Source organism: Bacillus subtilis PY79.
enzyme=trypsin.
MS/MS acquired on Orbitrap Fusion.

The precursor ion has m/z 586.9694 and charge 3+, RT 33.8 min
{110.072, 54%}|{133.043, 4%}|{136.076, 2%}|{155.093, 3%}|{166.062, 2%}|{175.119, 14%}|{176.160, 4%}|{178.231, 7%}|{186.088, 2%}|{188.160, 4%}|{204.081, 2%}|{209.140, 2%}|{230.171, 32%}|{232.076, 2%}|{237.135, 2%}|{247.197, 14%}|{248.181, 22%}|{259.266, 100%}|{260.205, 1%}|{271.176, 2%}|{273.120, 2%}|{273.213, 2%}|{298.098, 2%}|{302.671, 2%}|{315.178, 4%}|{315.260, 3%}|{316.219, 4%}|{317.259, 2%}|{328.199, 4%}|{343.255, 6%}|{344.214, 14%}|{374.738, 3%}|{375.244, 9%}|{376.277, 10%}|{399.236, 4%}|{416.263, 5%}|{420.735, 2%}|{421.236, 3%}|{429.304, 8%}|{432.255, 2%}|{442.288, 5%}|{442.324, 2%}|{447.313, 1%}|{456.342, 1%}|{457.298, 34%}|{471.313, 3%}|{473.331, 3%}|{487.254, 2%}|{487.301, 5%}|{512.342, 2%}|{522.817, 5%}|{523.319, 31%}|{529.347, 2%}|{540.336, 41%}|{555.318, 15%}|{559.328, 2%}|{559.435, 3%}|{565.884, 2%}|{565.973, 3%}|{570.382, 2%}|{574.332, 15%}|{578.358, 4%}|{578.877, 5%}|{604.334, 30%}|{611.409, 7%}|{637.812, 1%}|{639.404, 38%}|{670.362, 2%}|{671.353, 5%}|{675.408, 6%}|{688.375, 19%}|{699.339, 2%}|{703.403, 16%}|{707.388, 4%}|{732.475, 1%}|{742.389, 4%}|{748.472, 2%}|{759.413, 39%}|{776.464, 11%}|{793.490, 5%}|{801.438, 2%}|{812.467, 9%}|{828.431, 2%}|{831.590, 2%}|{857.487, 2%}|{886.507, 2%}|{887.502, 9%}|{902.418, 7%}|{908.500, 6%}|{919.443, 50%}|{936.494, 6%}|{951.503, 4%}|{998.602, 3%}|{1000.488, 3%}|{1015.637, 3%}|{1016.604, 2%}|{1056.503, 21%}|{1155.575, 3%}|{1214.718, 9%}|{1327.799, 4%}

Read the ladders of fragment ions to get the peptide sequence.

The neutral mass of the precursor (m/z 586.9694, 3+) is 1757.886 Da.

y fragments, read from the C-terminus, starting with one water and one proton (19.018):
y1 175.119: +156.101 = R
y ion 416.263: +241.144 = a gap that may be L/I + Q (this step gives no order)
y ion 487.301: +71.038 = A
y ion 574.332: +87.031 = S
y ion 688.375: +114.043 = N
y ion 759.413: +71.038 = A
y ion 919.443: +160.030 = C(+57.02)
y ion 1056.503: +137.060 = H
y ion 1155.575: +99.072 = V
From the last y ion to the intact peptide (MH+): 603.32 = a gap (residues unknown)

b ions, from the N-terminus, starting at a proton (1.007):
b1 344.214: +343.207 = N with the terminal +229.16
b2 457.298: +113.084 = L/I
b3 604.334: +147.036 = M(+15.99)
b4 703.403: +99.069 = V
b6 1000.488: +297.085 = a gap that may be C(+57.02) + H (this step gives no order)

Reading, N- to C-terminus: [TMT6plex]-NLM[Oxidation]VHC[Carbamidomethyl]ANSA[gap 241.144]R (unresolved stretches are given as masses). Mass does not tell L from I, so L stands for either.

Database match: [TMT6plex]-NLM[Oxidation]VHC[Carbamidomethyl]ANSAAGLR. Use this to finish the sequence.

AGL accounts for the 241.144 gap (calc. 241.143).
Whole peptide: calculated 1757.887 Da, measured 1757.886.

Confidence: secure, 99%
Peak identities: y1 (175.12), y4 (416.26), y5 (487.30), y6 (574.33), y7 (688.38), y8 (759.41), y9 (919.44), y10 (1056.50), y11 (1155.58), b1 (344.21), b2 (457.30), b3 (604.33), b4 (703.40), b5²⁺ (420.74), b6 (1000.49), y2-NH3 (271.18), y3-NH3 (328.20), y4-NH3 (399.24), y7-H2O (670.36), y7-NH3 (671.35), y8-NH3 (742.39), y9-NH3 (902.42), b3-CH4SO (540.34), b4-CH4SO (639.40), b5-CH4SO (776.46), b6-CH4SO (936.49), a1 (316.22), a2 (429.30), a4 (675.41), int(AN) (186.09), int(C[Carbamidomethyl]A-CO) (204.08), int(VH-CO) (209.14), int(C[Carbamidomethyl]A) (232.08), int(VH) (237.14), int(ANS) (273.12), int(HC[Carbamidomethyl]) (298.10), Imm-H (110.07), Imm-C(cam) (133.04), whole tag (230.17)